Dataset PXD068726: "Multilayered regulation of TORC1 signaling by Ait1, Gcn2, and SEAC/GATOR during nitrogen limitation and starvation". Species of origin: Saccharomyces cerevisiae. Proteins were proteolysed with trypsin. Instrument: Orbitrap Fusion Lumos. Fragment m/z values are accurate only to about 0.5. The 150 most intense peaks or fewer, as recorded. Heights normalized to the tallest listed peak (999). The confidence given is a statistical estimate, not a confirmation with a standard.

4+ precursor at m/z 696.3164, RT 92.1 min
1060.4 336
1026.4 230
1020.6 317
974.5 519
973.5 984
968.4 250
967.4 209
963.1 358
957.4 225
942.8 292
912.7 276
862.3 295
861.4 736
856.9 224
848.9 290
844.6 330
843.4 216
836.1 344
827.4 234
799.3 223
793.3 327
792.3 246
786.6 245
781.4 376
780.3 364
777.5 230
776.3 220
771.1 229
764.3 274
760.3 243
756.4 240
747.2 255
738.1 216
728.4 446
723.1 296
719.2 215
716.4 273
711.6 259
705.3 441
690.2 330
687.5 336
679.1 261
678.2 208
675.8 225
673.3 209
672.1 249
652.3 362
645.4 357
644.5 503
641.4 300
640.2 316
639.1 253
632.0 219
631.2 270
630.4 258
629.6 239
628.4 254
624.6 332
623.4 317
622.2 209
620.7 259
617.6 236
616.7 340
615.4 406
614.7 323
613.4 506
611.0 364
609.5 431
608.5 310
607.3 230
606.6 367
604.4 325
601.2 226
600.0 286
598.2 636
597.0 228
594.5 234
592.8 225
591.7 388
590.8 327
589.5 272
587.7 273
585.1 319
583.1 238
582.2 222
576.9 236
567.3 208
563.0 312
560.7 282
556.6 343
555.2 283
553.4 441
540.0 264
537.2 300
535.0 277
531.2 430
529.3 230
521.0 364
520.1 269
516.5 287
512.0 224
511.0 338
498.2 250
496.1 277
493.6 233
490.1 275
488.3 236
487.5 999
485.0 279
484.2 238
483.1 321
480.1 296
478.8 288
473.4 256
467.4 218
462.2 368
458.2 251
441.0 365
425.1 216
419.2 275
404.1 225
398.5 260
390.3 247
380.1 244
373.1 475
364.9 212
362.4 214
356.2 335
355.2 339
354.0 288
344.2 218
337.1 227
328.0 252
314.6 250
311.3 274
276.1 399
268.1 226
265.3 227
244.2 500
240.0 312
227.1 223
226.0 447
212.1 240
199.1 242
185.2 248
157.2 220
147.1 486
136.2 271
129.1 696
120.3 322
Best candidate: ENFQDQVHISES(ph)DISPGNKDESVK - likely, 65%; or ENFQDQVHIS(ph)ESDISPGNKDESVK - unlikely, 25%; or ENFQDQVHISESDIS(ph)PGNKDESVK - unlikely, 10%
Protein match: Pheromone-regulated membrane protein 5 (PRM5, P40476)
Protein positions: 138-161
Species: Saccharomyces cerevisiae
Marked peaks, assuming the first: 147.1 (y1), 244.2 (b2), 462.2 (y4), 600.0 (b10²⁺), 672.1 (parent-H3PO4⁴⁺), 705.3 (y6), 728.4 (y13²⁺), 756.4 (b13-H3PO4²⁺), 793.3 (y14²⁺), 843.4 (b7-H2O), 861.4 (b7), 862.3 (b7 M+1), 973.5 (y9), 974.5 (y9 M+1), 1060.4 (y10)